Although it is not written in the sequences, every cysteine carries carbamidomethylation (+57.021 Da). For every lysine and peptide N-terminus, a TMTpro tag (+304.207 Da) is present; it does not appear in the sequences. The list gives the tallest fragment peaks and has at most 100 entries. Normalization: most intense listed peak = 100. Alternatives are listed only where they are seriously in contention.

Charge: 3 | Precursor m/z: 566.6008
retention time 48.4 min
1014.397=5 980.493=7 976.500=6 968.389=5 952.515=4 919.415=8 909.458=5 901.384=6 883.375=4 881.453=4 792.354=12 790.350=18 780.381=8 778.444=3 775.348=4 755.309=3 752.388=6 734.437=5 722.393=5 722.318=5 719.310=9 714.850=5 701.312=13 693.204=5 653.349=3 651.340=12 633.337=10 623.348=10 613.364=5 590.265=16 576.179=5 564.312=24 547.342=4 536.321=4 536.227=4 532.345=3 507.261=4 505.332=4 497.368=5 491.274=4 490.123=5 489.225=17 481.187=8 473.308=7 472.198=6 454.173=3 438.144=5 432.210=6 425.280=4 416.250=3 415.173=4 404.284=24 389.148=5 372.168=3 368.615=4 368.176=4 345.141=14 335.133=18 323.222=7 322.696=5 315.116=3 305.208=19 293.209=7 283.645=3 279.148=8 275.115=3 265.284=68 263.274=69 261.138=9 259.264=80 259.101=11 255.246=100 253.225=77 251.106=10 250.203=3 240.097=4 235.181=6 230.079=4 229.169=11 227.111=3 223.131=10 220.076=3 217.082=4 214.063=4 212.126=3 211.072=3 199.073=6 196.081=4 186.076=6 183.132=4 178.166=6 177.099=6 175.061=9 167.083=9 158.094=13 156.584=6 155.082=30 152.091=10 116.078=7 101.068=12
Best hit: VCSEQAETGPCR
Match confidence: high, 99%
Mods: only the fixed ones | Mass error: -1.6 ppm | Bonds covered: 9 of 11 | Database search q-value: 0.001 | Protein: Amyloid-beta A4 protein (App, A0A8C2MGG8) | Organism: Cricetulus griseus | Measured neutral mass: 1696.781 Da
Marked peaks:
158.09  y1-NH3
404.28  b1
415.17  y3-NH3
432.21  y3
472.20  y4-NH3
489.23  y4
536.32  a2
564.31  b2
590.27  y5
623.35  a3
633.34  b3-H2O
651.34  b3
701.31  y6-H2O
719.31  y6
752.39  a4
780.38  b4
790.35  y7
901.38  y8-NH3

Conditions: Sample species: Cricetulus griseus. Cell pellets lysed in RIPA, reduced/alkylated, on-bead trypsin digestion (KingFisher), TMTpro 16plex labeling, mixed, high-pH reversed-phase fractionation; nanoLC on Aurora C18 column with timsTOF Pro in DDA-PASEF positive mode. Sample conditions: run type: fraction series; strain: CHO-K1 GS; material: cells; extract: tryptic peptides, high pH reversed-phase fraction; fraction: fraction 1. Proteolysis was carried out with trypsin. The mass spectrometer used for acquisition was timsTOF Pro.